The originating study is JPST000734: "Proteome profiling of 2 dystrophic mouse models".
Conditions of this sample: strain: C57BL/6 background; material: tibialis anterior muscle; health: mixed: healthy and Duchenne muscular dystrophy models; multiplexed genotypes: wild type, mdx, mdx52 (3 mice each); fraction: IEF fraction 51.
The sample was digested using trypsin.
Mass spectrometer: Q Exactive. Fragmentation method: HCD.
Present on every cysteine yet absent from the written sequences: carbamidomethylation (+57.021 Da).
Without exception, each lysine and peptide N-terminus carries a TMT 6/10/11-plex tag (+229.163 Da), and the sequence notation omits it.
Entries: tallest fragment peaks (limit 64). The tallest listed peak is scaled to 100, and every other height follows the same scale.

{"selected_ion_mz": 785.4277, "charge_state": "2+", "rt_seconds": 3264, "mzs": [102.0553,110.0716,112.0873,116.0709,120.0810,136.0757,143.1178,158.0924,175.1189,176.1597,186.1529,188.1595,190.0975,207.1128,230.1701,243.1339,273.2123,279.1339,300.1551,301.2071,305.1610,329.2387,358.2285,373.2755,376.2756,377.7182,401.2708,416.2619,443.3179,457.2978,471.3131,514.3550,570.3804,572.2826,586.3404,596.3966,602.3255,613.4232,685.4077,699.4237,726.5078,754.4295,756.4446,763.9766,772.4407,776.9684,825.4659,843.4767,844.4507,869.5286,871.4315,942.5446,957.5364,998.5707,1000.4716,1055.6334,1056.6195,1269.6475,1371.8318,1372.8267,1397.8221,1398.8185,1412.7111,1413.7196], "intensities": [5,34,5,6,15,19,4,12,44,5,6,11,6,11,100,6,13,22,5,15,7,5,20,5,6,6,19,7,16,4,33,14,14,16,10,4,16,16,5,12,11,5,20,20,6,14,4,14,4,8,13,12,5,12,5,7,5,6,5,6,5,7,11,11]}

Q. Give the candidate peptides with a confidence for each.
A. AGLVEGLEYSFR
Match confidence: 0.99

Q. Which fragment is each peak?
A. 102.0553: E immonium | 112.0873: R-17 immonium | 120.0810: F immonium | 136.0757: Y immonium | 158.0924: y1-17 | 175.1189: y1 | 230.1701: tag ion | 273.2123: a1 | 300.1551: int. EGL | 301.2071: b1 | 305.1610: y2-17 | 358.2285: b2 | 443.3179: a3 | 471.3131: b3 | 570.3804: b4 | 572.2826: y4 | 699.4237: b5 | 756.4446: b6 | 869.5286: b7 | 871.4315: y7 | 998.5707: b8 | 1000.4716: y8 | 1269.6475: y11

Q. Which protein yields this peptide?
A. Titin (Ttn, A2ASS6), residues 20943 to 20954.

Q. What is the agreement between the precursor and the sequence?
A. The computed m/z is 785.4274; the error is therefore +0.4 ppm.

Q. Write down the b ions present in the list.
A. b1, b2, b3, b4, b5, b6, b7 and b8.

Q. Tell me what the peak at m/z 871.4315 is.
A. Ion y7 is the peak at m/z 871.4315: the last 7 residues (GLEYSFR), charge 1+.